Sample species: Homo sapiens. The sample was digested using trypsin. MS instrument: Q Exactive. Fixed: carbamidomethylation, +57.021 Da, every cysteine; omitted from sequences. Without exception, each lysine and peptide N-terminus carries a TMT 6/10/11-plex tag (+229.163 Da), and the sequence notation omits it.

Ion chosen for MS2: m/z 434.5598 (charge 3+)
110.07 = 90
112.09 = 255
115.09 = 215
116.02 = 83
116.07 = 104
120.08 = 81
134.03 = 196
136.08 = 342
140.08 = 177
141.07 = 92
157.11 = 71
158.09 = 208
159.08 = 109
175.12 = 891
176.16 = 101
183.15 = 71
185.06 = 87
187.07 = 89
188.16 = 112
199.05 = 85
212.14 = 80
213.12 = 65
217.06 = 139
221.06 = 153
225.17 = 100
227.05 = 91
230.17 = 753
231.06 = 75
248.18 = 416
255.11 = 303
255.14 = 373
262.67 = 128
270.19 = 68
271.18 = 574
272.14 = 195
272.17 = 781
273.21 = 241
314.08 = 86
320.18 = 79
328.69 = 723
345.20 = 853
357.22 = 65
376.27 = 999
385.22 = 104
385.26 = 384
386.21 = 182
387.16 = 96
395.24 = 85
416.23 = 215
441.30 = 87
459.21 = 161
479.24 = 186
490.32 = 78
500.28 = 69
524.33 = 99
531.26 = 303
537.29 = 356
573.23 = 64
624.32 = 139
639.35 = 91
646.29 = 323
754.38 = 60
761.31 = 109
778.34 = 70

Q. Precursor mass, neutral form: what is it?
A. By the relation M = (m/z − 1.00728) × 3, M is 1300.658 Da.

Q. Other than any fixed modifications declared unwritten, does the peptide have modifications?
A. Yes. Mods: deamidation on N1.

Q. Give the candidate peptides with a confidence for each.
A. {"N[Deamidated]ADDDRIPR": "99%"}

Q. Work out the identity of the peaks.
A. y1+ +R 175.12, y2+ +P 272.17, y3+ +I 385.26, y4++ +R 271.18, y5++ +D 328.69, y6++ +D 386.21, y8++ +AD 479.24, b1+ +N[Deamidated] 345.20, b2+ +A 416.23, b3+ +D 531.26, b4+ +D 646.29, b5+ +D 761.31, b6++ +R 459.21, y1-H2O+ 157.11, y1-NH3+ 158.09, y2-NH3+ 255.14, y4-NH3+ 524.33, y4-NH3++ 262.67, y5-NH3+ 639.35, y5-NH3++ 320.18, y6-NH3+ 754.38, int AD-CO 159.08, int AD 187.07, int DD 231.06, int RI 270.19, int DR 272.14, int DRI 385.22, int DDR 387.16, imm(R-NH3) 112.09, tag ion 230.17

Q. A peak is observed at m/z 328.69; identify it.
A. The peak at m/z 328.69 is y5++: the last 5 residues (DRIPR), charge 2+.

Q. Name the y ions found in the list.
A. y1, y2, y3, y4, y5, y6 and y8.

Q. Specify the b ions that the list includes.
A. b1, b2, b3, b4, b5 and b6.